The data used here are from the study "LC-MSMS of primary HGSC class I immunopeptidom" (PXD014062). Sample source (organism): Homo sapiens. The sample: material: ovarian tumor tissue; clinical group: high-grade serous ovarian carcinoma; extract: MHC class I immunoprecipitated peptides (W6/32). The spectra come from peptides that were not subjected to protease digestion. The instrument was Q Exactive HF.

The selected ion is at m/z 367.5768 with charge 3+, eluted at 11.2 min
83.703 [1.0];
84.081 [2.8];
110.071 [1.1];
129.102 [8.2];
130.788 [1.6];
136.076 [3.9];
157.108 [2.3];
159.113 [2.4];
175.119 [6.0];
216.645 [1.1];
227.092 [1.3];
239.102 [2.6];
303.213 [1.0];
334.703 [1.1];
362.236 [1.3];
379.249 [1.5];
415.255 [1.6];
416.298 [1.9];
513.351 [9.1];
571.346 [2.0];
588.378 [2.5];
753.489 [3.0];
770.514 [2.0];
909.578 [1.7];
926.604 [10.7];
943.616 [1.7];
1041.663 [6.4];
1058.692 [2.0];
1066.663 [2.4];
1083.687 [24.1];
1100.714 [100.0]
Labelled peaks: [(84.081, "imm K-NH3"), (157.108, "b2++"), (175.119, "y1"), (303.213, "y2"), (334.703, "b5-NH3++"), (416.298, "y3"), (513.351, "y4"), (571.346, "b4-NH3"), (588.378, "b4"), (909.578, "b7-NH3"), (926.604, "b7"), (1100.714, "p")]
Interpretation: RRFKPIKR
Est. probability: 0.99
PTMs: none | Chemical formula: C50H89N19O9 | Matched intensity: 67% | Backbone bonds with an ion: 5 of 7 | Protein: Unconventional myosin-If (MYO1F, O00160) | Protein positions: 773-780 | Taxon: Homo sapiens | Neutral mass: 1099.709 Da | Residues whose order the peaks leave open: F3-K4